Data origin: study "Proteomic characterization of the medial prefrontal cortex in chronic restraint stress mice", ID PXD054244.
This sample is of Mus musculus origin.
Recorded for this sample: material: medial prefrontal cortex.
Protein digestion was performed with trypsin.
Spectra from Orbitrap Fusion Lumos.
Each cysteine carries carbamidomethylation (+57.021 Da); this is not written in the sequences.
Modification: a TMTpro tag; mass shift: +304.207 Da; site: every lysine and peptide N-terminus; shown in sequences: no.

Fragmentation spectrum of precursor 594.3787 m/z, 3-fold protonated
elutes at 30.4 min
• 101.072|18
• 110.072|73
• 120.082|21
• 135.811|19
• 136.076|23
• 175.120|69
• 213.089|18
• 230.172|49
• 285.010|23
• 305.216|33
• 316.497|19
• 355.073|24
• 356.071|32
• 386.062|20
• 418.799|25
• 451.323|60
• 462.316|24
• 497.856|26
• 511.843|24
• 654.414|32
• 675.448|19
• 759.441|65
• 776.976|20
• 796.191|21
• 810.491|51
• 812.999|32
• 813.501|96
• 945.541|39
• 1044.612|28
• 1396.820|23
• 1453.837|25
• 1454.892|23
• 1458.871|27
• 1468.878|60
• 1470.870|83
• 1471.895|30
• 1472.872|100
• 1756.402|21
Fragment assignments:
175.120	y1
759.441	y7
945.541	y9
1044.612	y10
418.799	b2^2+
462.316	b3^2+
511.843	b4^2+
654.414	b7^2+
305.216	whole tag
Shortlist:
#1 KVSVPSTVISR (very high)
Molecular formula: C67[13C]14H143N17[15N]4O22
Calculated mass: 1780.1068 Da
Mass error: +4.2 ppm
Matched intensity: 24%
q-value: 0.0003
Source protein: Ankyrin repeat domain-containing protein 17 (Ankrd17, Q99NH0)
Protein positions: 1725-1735
Species: Mus musculus
Order not shown by the fragments: P5-T7, V8-S10